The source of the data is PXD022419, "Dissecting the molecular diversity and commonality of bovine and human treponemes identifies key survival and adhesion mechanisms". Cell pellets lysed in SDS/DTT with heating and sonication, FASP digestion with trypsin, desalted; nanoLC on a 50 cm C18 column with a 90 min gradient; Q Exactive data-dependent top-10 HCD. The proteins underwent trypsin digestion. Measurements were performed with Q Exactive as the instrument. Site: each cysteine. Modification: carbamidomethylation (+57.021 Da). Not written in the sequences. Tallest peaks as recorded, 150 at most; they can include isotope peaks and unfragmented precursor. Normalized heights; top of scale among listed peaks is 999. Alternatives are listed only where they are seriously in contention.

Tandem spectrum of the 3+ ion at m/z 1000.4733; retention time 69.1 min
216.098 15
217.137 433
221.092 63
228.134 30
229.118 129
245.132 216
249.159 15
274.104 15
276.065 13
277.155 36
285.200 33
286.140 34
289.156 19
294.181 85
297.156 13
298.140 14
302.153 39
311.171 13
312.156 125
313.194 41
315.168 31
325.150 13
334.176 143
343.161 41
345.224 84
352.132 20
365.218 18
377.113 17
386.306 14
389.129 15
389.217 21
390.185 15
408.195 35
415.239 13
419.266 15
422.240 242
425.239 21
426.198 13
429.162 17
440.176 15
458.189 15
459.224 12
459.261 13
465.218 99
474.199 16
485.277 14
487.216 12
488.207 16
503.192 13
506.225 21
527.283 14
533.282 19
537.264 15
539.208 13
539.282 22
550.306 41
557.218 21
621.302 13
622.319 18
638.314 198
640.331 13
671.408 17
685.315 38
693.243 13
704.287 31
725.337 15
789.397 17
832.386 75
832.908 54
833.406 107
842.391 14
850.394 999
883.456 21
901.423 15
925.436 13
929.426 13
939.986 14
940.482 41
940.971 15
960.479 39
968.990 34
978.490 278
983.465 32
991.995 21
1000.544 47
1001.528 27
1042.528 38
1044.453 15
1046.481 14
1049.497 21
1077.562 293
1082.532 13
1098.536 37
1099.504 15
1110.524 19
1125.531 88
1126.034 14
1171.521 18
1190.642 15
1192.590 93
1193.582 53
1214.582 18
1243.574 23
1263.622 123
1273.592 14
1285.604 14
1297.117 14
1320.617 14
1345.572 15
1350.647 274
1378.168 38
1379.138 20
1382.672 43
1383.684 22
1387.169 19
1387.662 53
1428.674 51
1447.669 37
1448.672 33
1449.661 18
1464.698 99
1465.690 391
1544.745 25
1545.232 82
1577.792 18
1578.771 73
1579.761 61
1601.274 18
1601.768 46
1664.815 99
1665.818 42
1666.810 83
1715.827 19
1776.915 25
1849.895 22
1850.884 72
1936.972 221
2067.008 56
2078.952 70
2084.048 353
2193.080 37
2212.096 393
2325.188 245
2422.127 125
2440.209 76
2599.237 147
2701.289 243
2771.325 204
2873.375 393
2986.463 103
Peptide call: MLYGLGDGLNN[+0.9840]WSINSADVKPDTDGAFK 90%; or MLYGLGDGLN[+0.9840]NWSINSADVKPDTDGAFK 5%
Theoretical neutral mass: 2998.4019 Da; Matched intensity: 48%; Bond coverage: 21 of 27; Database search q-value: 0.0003; Observed mass: 2998.398 Da
Fragment assignments under the best match: 217.137 a2 | 221.092 int YG | 228.134 int LN | 245.132 b2 | 274.104 int SAD | 277.155 y2-NH3 | 286.140 int LGD | 294.181 y2 | 297.156 int SIN-H2O | 315.168 int SIN | 334.176 int LYG | 343.161 int LNN[+0.9840] | 365.218 y3 | 389.129 int DTDG | 390.185 b3-H2O | 408.195 b3 | 422.240 y4 | 429.162 int PDTD | 465.218 b4 | 503.192 int NN[+0.9840]WS | 537.264 y5 | 539.282 y10++ | 557.218 int PDTDGA | 638.314 y6 | 789.397 y15++ | 832.386 y8-H2O | 832.908 y16++ | 833.406 y16++ isotope | 850.394 y8 | 960.479 y9-H2O | 978.490 y9 | 983.465 y18++ | 1077.562 y10 | 1125.531 y21++ | 1126.034 y21++ isotope | 1192.590 y11 | 1263.622 y12 | 1350.647 y13 | 1447.669 y14-NH3 | 1448.672 y14-NH3 isotope | 1464.698 y14 | 1577.792 y15 | 1664.815 y16 | 1665.818 y16 isotope | 1666.810 y16 2nd isotope | 1850.884 y17 | 2422.127 y23